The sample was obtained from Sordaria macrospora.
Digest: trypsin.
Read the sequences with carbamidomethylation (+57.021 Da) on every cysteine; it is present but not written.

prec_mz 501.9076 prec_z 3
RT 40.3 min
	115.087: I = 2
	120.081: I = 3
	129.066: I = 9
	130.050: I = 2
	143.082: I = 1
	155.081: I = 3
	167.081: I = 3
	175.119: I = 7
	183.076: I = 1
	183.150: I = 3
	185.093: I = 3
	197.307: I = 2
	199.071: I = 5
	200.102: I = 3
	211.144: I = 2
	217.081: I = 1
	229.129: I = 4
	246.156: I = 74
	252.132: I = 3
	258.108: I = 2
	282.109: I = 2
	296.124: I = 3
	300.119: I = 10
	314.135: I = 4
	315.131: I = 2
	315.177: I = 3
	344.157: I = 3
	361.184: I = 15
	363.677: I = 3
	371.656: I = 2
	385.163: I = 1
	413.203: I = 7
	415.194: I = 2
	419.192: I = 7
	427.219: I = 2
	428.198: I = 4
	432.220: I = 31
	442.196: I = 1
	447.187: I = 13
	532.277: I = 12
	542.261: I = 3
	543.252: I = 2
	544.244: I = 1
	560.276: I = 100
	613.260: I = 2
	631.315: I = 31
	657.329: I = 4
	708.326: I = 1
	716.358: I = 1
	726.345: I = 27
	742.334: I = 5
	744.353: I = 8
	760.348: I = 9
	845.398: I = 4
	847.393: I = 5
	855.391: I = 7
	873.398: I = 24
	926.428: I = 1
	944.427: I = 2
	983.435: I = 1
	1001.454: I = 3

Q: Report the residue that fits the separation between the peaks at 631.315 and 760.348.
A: It works out to 129.033, which fits glutamate (E) (residue mass 129.043).

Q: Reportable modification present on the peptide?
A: Negative.

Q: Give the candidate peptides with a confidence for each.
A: LPSDFPSEAGAADAR (99%)

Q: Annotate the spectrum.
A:
  175.119 y1
  246.156 y2
  361.184 y3
  432.220 y4
  252.132 y5++
  631.315 y7
  760.348 y8
  847.393 y9
  211.144 b2
  413.203 b4
  560.276 b5
  657.329 b6
  744.353 b7
  873.398 b8
  944.427 b9
  1001.454 b10
  229.129 y2-NH3
  344.157 y3-NH3
  415.194 y4-NH3
  543.252 y6-NH3
  542.261 b5-H2O
  726.345 b7-H2O
  855.391 b8-H2O
  926.428 b9-H2O
  983.435 b10-H2O
  183.150 a2
  532.277 a5
  716.358 a7
  845.398 a8
  115.087 int. AA-CO
  129.066 int. AG
  143.082 int. AA
  167.081 int. PS-H2O
  185.093 int. PS
  199.071 int. SE-H2O
  200.102 int. AGA
  217.081 int. SE
  258.108 int. EAG
  282.109 int. PSD-H2O
  296.124 int. PSE-H2O
  300.119 int. PSD
  314.135 int. PSE
  315.131 int. GAAD
  442.196 int. PSEAG
  447.187 int. PSDF
  544.244 int. PSDFP
  120.081 imm. F

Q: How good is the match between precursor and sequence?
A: Compared with the calculated m/z (501.9073), the error amounts to +0.6 ppm.

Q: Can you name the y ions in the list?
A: y1, y2, y3, y4, y5, y7, y8 and y9.